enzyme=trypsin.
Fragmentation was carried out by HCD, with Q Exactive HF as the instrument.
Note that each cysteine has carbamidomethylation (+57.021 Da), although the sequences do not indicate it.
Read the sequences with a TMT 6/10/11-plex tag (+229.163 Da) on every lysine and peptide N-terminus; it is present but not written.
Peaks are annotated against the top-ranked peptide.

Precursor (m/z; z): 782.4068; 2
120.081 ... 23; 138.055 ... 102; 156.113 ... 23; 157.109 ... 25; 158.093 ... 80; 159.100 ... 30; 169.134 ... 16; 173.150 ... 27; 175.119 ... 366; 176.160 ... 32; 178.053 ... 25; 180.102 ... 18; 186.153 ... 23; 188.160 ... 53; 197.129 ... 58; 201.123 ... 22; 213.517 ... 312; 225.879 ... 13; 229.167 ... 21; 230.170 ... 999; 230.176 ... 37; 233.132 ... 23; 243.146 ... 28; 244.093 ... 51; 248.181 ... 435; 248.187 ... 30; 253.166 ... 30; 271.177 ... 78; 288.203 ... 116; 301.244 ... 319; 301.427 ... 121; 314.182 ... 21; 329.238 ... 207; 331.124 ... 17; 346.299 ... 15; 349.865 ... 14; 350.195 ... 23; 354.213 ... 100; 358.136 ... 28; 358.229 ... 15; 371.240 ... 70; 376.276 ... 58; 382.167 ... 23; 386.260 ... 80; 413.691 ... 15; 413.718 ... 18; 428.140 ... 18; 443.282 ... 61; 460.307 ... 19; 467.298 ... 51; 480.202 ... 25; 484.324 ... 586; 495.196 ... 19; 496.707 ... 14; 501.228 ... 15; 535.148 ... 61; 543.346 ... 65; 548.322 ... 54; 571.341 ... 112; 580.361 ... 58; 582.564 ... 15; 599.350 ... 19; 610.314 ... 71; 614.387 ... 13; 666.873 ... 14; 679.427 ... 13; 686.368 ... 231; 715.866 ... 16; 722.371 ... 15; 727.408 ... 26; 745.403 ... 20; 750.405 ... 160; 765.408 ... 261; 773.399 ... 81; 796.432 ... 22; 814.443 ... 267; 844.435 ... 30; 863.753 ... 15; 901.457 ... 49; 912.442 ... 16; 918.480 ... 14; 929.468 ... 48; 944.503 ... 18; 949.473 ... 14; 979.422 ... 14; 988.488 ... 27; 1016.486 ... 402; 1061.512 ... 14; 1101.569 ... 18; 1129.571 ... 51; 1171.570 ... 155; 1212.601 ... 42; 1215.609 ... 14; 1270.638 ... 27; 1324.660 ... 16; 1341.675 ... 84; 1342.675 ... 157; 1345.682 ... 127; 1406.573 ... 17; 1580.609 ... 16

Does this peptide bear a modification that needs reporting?
Yes, modified as follows: oxidation on M11.

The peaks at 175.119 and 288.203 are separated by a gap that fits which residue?
A gap of 113.084 fits leucine or isoleucine (L/I), residue mass 113.084.

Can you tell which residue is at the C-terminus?
R (arginine).

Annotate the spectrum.
- y1 +R, 175.119
- y2 +I, 288.203
- y4 +LM(+15.99), 548.322
- b1 +V, 329.238
- b2 +G, 386.260
- b3 +G, 443.282
- b4 +Q, 571.341
- b5 +D, 686.368
- b6 +S, 773.399
- b7 +A, 844.435
- b8 +G, 901.457
- b9 +D, 1016.486
- b10 +L, 1129.571
- y1-H2O, 157.109
- y1-NH3, 158.093
- y2-NH3, 271.177
- y3-CH4SO, 371.240
- y4-CH4SO, 484.324
- y5-CH4SO, 599.350
- y7-CH4SO, 727.408
- y8-CH4SO, 814.443
- y9-CH4SO, 929.468
- y12-CH4SO, 1171.570
- b11-CH4SO, 1212.601
- a1, 301.244
- a4, 543.346
- a6, 745.403
- a9, 988.488
- a10, 1101.569
- p-CH4SO++, 750.405
- internal AGD, 244.093
- internal QDS, 331.124
- internal GGQD, 358.136
- intact tag, 230.170

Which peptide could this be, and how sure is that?
VGGQDSAGDLM(+15.99)IR, very high

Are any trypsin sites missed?
None.

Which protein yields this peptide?
Contactin-4 (Cntn4, Q69Z26), residues 552 to 564.